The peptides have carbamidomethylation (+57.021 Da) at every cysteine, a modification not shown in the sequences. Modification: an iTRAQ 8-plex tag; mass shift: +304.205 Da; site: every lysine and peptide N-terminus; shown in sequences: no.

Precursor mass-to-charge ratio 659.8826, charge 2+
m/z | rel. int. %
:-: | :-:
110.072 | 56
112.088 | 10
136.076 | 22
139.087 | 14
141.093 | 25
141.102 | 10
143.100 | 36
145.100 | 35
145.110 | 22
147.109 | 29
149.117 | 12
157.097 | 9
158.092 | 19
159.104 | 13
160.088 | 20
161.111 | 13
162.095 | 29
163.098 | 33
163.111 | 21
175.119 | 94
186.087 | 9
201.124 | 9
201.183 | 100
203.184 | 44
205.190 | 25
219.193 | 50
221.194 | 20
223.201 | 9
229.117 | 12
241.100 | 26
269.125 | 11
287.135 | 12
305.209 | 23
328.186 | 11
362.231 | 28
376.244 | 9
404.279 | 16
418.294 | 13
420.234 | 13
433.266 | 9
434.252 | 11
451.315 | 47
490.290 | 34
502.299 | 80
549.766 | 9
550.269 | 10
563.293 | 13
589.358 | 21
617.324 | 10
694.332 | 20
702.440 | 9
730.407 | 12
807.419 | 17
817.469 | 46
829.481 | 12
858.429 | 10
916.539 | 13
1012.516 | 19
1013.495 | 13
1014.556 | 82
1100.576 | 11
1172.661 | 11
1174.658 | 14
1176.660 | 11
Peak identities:
m/z 175.119: y1
m/z 502.299: y4
m/z 617.324: y5
m/z 730.407: y6
m/z 829.481: y7
m/z 362.231: b1
m/z 490.290: b2
m/z 589.358: b3
m/z 702.440: b4
m/z 817.469: b5
m/z 916.539: b6
m/z 158.092: y1-NH3
m/z 287.135: y2-NH3
m/z 328.186: VLD internal
m/z 112.088: imm R-NH3
Call: GQVLDVVER
Assignment confidence: 99%
Other contenders: none in contention
PTMs: only the fixed ones
Theoretical neutral mass: 1317.7559 Da
Precursor error: -4.0 ppm
Matched intensity: 27%
Bond coverage: 7 of 8
Protein match: Laminin subunit beta-2 (LAMB2, P55268)
Location: 576-584
Residues whose order the peaks leave open: V7-E8

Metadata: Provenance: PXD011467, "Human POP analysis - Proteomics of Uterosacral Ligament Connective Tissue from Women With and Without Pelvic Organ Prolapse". The sample was sourced from Homo sapiens. Sample details: material: uterosacral ligament connective tissue. The protein sample was treated with trypsin for digestion. Which instrument? Q Exactive.